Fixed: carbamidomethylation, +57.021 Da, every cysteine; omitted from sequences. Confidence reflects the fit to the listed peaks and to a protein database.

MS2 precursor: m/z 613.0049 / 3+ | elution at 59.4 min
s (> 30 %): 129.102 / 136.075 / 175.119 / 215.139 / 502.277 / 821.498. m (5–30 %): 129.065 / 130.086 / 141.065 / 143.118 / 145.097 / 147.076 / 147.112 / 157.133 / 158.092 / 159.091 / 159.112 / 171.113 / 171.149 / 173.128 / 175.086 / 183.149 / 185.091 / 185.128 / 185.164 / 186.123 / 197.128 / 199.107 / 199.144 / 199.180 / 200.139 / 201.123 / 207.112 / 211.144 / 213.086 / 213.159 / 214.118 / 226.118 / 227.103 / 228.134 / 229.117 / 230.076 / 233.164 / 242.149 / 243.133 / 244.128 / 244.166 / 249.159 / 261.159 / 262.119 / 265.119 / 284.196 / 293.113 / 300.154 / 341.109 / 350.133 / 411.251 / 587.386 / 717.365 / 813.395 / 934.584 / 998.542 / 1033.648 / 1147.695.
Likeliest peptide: IEGGDAFNVLPHSVLLR
Probability: 0.50
Alternatives: IEGGDAFNVIPHSVLLR (0.50)
The sequence fits with Ile and with Leu.
What each peak is, assuming the first: 175.119 is y1 | 587.386 is y5 | 821.498 is y7 | 411.251 is y7++ | 934.584 is y8 | 1033.648 is y9 | 1147.695 is y10 | 243.133 is b2 | 300.154 is b3 | 158.092 is y1-NH3 | 215.139 is a2 | 230.076 is int(GGD)

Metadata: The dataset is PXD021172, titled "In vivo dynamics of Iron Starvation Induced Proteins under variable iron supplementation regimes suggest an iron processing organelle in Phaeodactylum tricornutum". The sample analysed here came from Phaeodactylum tricornutum. The sample: material: cells. The peptides come from proteins digested with trypsin. Source instrument: Q Exactive Plus.